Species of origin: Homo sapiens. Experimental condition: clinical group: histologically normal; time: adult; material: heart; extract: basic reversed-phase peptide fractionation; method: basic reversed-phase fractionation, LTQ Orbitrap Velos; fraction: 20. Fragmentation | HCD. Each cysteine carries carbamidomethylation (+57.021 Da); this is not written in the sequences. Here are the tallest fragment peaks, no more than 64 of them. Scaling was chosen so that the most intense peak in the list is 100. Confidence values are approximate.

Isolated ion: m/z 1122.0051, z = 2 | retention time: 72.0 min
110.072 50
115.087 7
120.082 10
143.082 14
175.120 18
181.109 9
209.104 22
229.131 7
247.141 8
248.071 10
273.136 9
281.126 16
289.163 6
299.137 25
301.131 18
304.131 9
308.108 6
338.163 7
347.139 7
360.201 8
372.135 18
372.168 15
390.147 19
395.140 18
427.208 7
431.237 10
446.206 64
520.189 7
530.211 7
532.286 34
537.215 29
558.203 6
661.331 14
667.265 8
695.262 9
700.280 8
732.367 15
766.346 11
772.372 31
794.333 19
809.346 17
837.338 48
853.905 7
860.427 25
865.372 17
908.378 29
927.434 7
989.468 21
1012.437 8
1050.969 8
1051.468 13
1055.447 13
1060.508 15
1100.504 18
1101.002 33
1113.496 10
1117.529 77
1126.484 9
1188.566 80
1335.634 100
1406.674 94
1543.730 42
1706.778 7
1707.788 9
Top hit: (+43.01)-VSCFYHAFAGAEQAETAANR (confidence 99%)
Modified residues: carbamylation on the N-terminus
Chemical formula: C96H139N29O32S
Error: +4.2 ppm
Share of listed intensity explained: 79%
Bond coverage: 18 of 19
Neutral mass: 2241.996 Da
Marked peaks:
1335.63 → y13
1406.67 → y14
1188.57 → y12
1117.53 → y11
110.07 → imm(H)
837.34 → b6
1543.73 → y15
532.29 → y5
772.37 → y15^2
537.22 → b4
908.38 → b7
860.43 → y8
209.10 → internal HA
989.47 → y9
390.15 → b3
175.12 → y1
301.13 → internal YH
1100.50 → y11-NH3
395.14 → internal SCF
372.14 → b3-H2O
809.35 → a6
732.37 → y7
1060.51 → y10
372.17 → internal YHA
143.08 → b1
661.33 → y6
1055.45 → b8
1051.47 → y19^2 13C
431.24 → y4
248.07 → internal SC
120.08 → imm(F)
1113.50 → p-NH3^2
181.11 → internal HA-CO
1126.48 → b9
273.14 → internal YH-CO
360.20 → y3
700.28 → b5
1050.97 → y19^2
427.21 → internal HAFA
927.43 → y17^2
853.91 → y16^2
115.09 → a1
289.16 → y2
558.20 → internal SCFY
308.11 → internal CF